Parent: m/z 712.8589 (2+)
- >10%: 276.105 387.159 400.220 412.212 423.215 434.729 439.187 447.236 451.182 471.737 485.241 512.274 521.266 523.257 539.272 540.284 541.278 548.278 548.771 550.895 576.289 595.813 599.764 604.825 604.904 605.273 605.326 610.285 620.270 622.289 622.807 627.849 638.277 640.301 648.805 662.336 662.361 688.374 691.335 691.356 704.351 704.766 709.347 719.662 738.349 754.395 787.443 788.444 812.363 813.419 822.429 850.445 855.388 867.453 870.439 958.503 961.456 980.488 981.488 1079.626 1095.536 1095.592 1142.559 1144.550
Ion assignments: y3 at 447.236, y9^2+ at 548.278, y10^2+ at 604.825, b6-H2O at 620.270, b6 at 638.277, y11^2+ at 662.336, y5 at 688.374, p-NH3^2+ at 704.351, y6 at 787.443, b8 at 850.445, y8 at 958.503, b9-NH3 at 961.456
Top candidate: TDIHGNVLQYHK - high
Modifications: none
Monoisotopic mass: 1423.7208 Da
Mass error: -12.3 ppm
Backbone bonds with an ion: 8 of 11
Measured neutral mass: 1423.703 Da
Order taken from the database: G5-N6, Y10-K12

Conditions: The sample: organism: Macaca fascicularis; material: sperm. Protease for the digest: trypsin. These spectra were measured on timsTOF Pro.